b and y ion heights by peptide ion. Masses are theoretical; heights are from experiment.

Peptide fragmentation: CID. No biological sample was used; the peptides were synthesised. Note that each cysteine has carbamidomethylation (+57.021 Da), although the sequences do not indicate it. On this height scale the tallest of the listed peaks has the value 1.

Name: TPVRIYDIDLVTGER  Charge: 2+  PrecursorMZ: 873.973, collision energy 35
(298.176 0.006) b3
(304.162 0.005) y2
(361.183 0.012) y3
(395.209 0.002) y7++
(454.277 0.037) b4
(462.231 0.032) y4
(479.771 0.001) b8++
(509.264 0.003) y9++
(537.285 0.008) b9++
(561.299 0.023) y5
(567.361 0.008) b5
(593.827 0.004) b10++
(643.361 0.005) b11++
(647.338 0.005) y11++
(674.383 0.958) y6
(693.885 0.005) b12++
(722.396 0.007) b13++
(725.388 0.036) y12++
(730.425 0.033) b6
(774.923 0.040) y13++
(786.917 0.002) b14++
(789.410 0.064) y7
(823.449 0.034) y14++
(845.452 0.856) b7
(902.494 1.000) y8
(958.536 0.034) b8
(1017.521 0.070) y9
(1073.563 0.623) b9
(1180.584 0.101) y10
(1186.647 0.038) b10
(1285.715 0.073) b11
(1293.668 0.124) y11
(1386.763 0.016) b12
(1443.784 0.009) b13
(1449.770 0.003) y12
(1572.827 0.079) b14

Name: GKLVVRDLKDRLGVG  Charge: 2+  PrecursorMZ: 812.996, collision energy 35
(232.129 0.007) y3
(299.208 0.040) b3
(345.213 0.044) y4
(372.722 0.005) y7++
(398.276 0.106) b4
(429.264 0.026) y8++
(441.282 0.047) b8++
(497.345 0.114) b5
(501.314 0.853) y5
(505.329 0.030) b9++
(614.362 0.082) y11++
(616.341 0.161) y6
(640.893 0.419) b11++
(653.446 0.248) b6
(697.436 0.207) b12++
(720.438 0.347) y13++
(725.946 0.059) b13++
(744.436 0.120) y7
(768.473 0.794) b7
(775.480 0.470) b14++
(784.486 0.413) y14++
(857.520 0.402) y8
(881.557 0.046) b8
(972.547 0.152) y9
(1009.652 0.138) b9
(1124.679 1.000) b10
(1128.648 0.020) y10
(1280.780 0.045) b11
(1326.785 0.021) y12
(1439.869 0.008) y13

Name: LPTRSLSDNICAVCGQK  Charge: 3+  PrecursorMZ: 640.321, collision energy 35
(211.144 0.015) b2
(246.615 0.008) y4++
(275.171 0.016) y2
(278.166 0.006) b5++
(296.150 0.028) y5++
(312.192 0.014) b3
(331.668 0.037) y6++
(332.193 0.111) y3
(378.224 0.018) b7++
(411.683 0.138) y7++
(435.738 0.095) b8++
(468.225 0.135) y8++
(468.293 0.135) b4
(492.223 0.213) y4
(492.759 0.396) b9++
(525.247 0.062) y9++
(555.325 0.103) b5
(582.760 0.092) y10++
(591.292 0.360) y5
(626.276 0.412) y11++
(629.316 0.490) b11++
(662.329 0.343) y6
(664.835 0.167) b12++
(668.409 0.080) b6
(682.818 0.032) y12++
(714.369 0.198) b13++
(726.334 0.056) y13++
(755.441 0.077) b7
(794.385 0.143) b14++
(804.385 0.072) y14++
(822.360 1.000) y7
(854.909 0.052) y15++
(870.468 0.081) b8
(886.925 0.425) b16++
(903.435 0.109) y16++
(935.444 0.079) y8
(984.511 0.151) b9
(1049.487 0.022) y9
(1097.595 0.144) b10
(1164.514 0.010) y10
(1251.546 0.005) y11
(1257.626 0.005) b11
(1328.663 0.005) b12

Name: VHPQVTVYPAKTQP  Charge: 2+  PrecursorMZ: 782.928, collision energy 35
(237.135 0.069) b2
(244.129 0.006) y2
(334.187 0.004) b3
(345.177 0.018) y3
(381.219 0.001) b7++
(402.716 0.001) y7++
(452.250 0.001) y8++
(462.246 0.014) b4
(473.272 0.018) y4
(502.774 0.004) y9++
(511.277 0.002) b9++
(544.309 0.014) y5
(552.308 0.008) y10++
(561.314 0.058) b5
(610.843 0.009) b11++
(616.338 0.007) y11++
(641.362 0.160) y6
(661.367 0.038) b12++
(662.362 0.028) b6
(664.864 0.346) y12++
(725.396 1.000) b13++
(733.394 0.056) y13++
(761.430 0.170) b7
(804.425 0.143) y7
(903.493 0.025) y8
(924.494 0.337) b8
(1004.541 0.087) y9
(1021.547 0.009) b9
(1092.584 0.066) b10
(1103.609 0.036) y10
(1220.679 0.070) b11
(1231.668 0.011) y11
(1321.726 0.031) b12
(1328.721 0.431) y12
(1449.785 0.005) b13

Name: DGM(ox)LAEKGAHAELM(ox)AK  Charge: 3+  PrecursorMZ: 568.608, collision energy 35
(173.056 0.005) b2
(218.150 0.010) y2
(304.160 0.003) y5++
(320.091 0.223) b3
(365.185 0.020) y3
(408.208 0.197) y7++
(409.689 0.011) b8++
(433.175 0.040) b4
(443.726 0.038) y8++
(445.208 0.008) b9++
(472.237 0.113) y9++
(478.269 0.089) y4
(504.212 0.100) b5
(513.737 0.283) b10++
(536.284 0.519) y10++
(549.256 0.138) b11++
(600.806 0.299) y11++
(607.312 0.148) y5
(633.255 0.072) b6
(636.324 0.996) y12++
(670.319 0.048) b13++
(678.349 0.343) y6
(692.866 1.000) y13++
(743.837 0.043) b14++
(761.350 0.013) b7
(766.384 0.059) y14++
(779.355 0.138) b15++
(794.895 0.015) y15++
(815.408 0.065) y7
(818.371 0.020) b8
(886.445 0.006) y8
(889.408 0.089) b9
(943.467 0.042) y9
(1026.467 0.004) b10
(1071.562 0.003) y10
(1097.504 0.005) b11
(1200.604 0.001) y11
(1226.547 0.001) b12
(1339.631 0.002) b13

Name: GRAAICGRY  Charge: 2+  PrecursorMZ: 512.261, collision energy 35
(182.081 0.143) y1
(214.130 0.210) b2
(235.148 0.010) b5++
(278.121 0.017) y4++
(285.167 0.056) b3
(315.163 0.002) b6++
(334.663 0.050) y5++
(338.182 0.066) y2
(356.204 0.116) b4
(370.181 0.019) y6++
(395.204 0.213) y3
(405.700 0.059) y7++
(421.724 1.000) b8++
(469.288 0.467) b5
(483.751 0.137) y8++
(555.234 0.534) y4
(629.319 0.306) b6
(668.318 0.360) y5
(686.340 0.177) b7
(739.356 0.407) y6
(810.393 0.814) y7
(842.441 0.061) b8
(966.494 0.002) y8

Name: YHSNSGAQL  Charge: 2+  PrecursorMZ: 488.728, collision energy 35
(260.160 0.132) y2
(295.122 0.001) b5++
(301.130 0.045) b2
(323.633 0.002) b6++
(331.198 0.020) y3
(359.151 0.228) b7++
(388.162 0.042) b3
(388.219 0.042) y4
(423.180 1.000) b8++
(475.251 0.041) y5
(502.204 0.042) b4
(589.237 0.071) b5
(589.294 0.071) y6
(646.258 0.075) b6
(676.326 0.035) y7
(717.295 0.428) b7
(813.385 0.001) y8
(845.354 0.443) b8

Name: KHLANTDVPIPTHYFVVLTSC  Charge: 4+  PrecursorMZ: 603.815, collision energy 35
(179.048 0.224) y1
(188.780 0.007) b5+++
(190.126 0.007) b3++
(260.805 0.004) b7+++
(266.081 0.287) y2
(266.161 0.287) b2
(293.828 0.037) b8+++
(326.179 0.028) b9+++
(333.190 0.019) b6++
(363.873 0.005) b10+++
(367.128 0.211) y3
(379.245 0.013) b3
(390.704 0.095) b7++
(396.224 0.021) b11+++
(429.907 0.037) b12+++
(440.238 0.624) b8++
(450.282 0.028) b4
(475.593 0.073) b13+++
(480.212 0.148) y4
(488.764 0.064) b9++
(545.306 0.185) b10++
(563.273 0.087) y9++
(564.325 0.088) b5
(578.970 0.194) b15+++
(579.281 0.194) y5
(611.993 0.105) b16+++
(613.797 0.027) y10++
(644.356 0.054) b12++
(662.324 0.088) y11++
(665.373 0.078) b6
(678.349 0.050) y6
(682.711 0.826) b18+++
(716.393 1.000) b19+++
(718.866 0.092) y12++
(745.404 0.311) b20+++
(762.053 0.062) y20+++
(767.392 0.300) y13++
(780.400 0.591) b7
(794.418 0.061) b14++
(816.926 0.318) y14++
(825.417 0.032) y7
(867.952 0.073) b15++
(874.440 0.009) y15++
(879.468 0.183) b8
(917.486 0.507) b16++
(924.964 0.134) y16++
(967.020 0.760) b17++
(976.521 0.002) b9
(1017.504 0.013) y18++
(1023.562 0.248) b18++
(1089.605 0.007) b10
(1117.602 0.001) b20++
(1125.540 0.002) y9
(1323.640 0.003) y11

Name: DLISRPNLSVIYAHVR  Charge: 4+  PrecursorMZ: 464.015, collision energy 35
(175.119 0.022) y1
(206.127 0.004) y3++
(229.118 1.000) b2
(241.645 0.002) y4++
(274.187 0.009) y2
(286.505 0.006) y7+++
(293.171 0.017) b5++
(315.515 0.023) y8+++
(323.177 0.029) y5++
(341.698 0.008) b6++
(342.202 0.395) b3
(379.719 0.068) y6++
(391.224 0.005) y10+++
(398.719 0.010) b7++
(411.246 0.055) y3
(423.575 0.109) y11+++
(429.234 0.115) b4
(429.253 0.115) y7++
(455.261 0.381) b8++
(472.769 0.120) y8++
(482.283 0.066) y4
(498.777 0.079) b9++
(504.620 0.143) y13+++
(527.291 0.022) b14+++
(529.311 0.019) y9++
(560.314 0.001) b15+++
(580.009 0.018) y15+++
(585.336 0.058) b5
(586.333 0.024) y10++
(604.854 0.006) b11++
(634.859 0.111) y11++
(645.347 0.058) y5
(682.388 0.003) b6
(686.385 0.251) b12++
(756.426 0.003) y13++
(758.431 0.024) y6
(790.433 0.001) b14++
(796.431 0.004) b7
(857.499 0.004) y7
(869.510 0.003) y15++
(944.531 0.001) y8
(1095.616 0.001) b10

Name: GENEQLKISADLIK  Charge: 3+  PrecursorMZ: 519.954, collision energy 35
(147.113 0.001) y1
(187.071 0.055) b2
(187.144 0.055) y3++
(260.197 0.004) y2
(280.176 0.001) y5++
(301.114 0.004) b3
(323.692 0.012) y6++
(373.281 0.013) y3
(380.234 0.020) y7++
(400.201 0.023) b7++
(430.157 0.009) b4
(444.282 0.077) y8++
(456.743 0.026) b8++
(488.308 0.012) y4
(500.824 0.047) y9++
(535.777 0.003) b10++
(558.215 0.005) b5
(559.345 0.049) y5
(564.853 0.037) y10++
(593.291 0.009) b11++
(629.374 0.078) y11++
(646.377 0.108) y6
(649.833 0.006) b12++
(671.299 0.037) b6
(686.396 1.000) y12++
(706.375 0.008) b13++
(759.461 0.056) y7
(799.394 0.021) b7
(887.556 0.002) y8
(912.479 0.006) b8
(999.511 0.003) b9
(1000.640 0.001) y9
(1128.699 0.001) y10
(1185.575 0.001) b11
(1298.659 0.001) b12

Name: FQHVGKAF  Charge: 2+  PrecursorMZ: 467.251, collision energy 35
(166.086 0.130) y1
(211.624 0.001) y4++
(237.123 0.143) y2
(261.158 0.001) y5++
(276.134 0.355) b2
(285.145 0.029) b5++
(329.687 0.628) y6++
(349.193 0.064) b6++
(365.218 0.032) y3
(384.711 0.327) b7++
(393.716 0.130) y7++
(413.193 0.224) b3
(422.240 0.353) y4
(512.262 0.182) b4
(521.308 0.230) y5
(569.283 0.036) b5
(658.367 1.000) y6
(697.378 0.150) b6
(768.415 0.103) b7
(786.426 0.022) y7

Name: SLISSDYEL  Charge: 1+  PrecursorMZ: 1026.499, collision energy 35
(314.207 0.008) b3
(401.239 0.021) b4
(424.208 0.010) y3
(488.271 0.023) b5
(539.235 0.007) y4
(603.298 0.112) b6
(626.267 0.101) y5
(713.299 0.260) y6
(766.362 0.375) b7
(826.383 0.239) y7
(895.404 1.000) b8